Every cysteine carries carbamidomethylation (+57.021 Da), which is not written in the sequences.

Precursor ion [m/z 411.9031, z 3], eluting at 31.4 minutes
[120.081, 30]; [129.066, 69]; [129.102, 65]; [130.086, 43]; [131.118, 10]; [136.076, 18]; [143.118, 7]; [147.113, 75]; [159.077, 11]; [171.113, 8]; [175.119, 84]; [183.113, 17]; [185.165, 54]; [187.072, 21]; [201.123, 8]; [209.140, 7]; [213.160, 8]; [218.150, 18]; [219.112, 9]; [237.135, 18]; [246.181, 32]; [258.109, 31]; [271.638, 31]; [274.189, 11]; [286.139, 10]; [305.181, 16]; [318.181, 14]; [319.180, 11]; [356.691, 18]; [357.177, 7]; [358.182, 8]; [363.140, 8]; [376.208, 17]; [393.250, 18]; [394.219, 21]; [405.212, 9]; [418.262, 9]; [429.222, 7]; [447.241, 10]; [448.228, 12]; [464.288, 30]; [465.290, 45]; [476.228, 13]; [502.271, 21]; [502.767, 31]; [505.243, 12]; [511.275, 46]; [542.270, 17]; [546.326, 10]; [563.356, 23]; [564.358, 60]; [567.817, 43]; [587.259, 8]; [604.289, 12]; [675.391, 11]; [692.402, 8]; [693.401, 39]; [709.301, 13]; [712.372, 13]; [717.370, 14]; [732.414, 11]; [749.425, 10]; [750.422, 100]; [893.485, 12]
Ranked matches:
- VLQD[Dehydrated]HLQLSAK: 85%
PTMs: dehydration on D4
Explained intensity: 33%
Source protein: Alpha-2-macroglobulin (LOC127362165, A0A8P4G730)
Position in protein: 323-333
Measured neutral mass: 1232.687 Da
Residues the ladder does not order: D4-L6
Annotated peaks: {"y1-18": 129.10, "y1-17": 130.09, "y1": 147.11, "a2": 185.17, "y2-17": 201.12, "b2": 213.16, "y2": 218.15, "y3": 305.18, "internal-QD[Dehydrated]H": 363.14, "y4": 418.26, "y8^2": 447.24, "internal-LQD[Dehydrated]H": 476.23, "y9-18^2": 502.27, "y9-17^2": 502.77, "y9^2": 511.28, "y5": 546.33, "y10^2": 567.82, "y8": 893.49}

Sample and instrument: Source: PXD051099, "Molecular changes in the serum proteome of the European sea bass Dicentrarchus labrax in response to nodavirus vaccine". Origin (species): Dicentrarchus labrax. The sample: material: blood serum. The digestion used trypsin. Recorded on Orbitrap Exploris 480.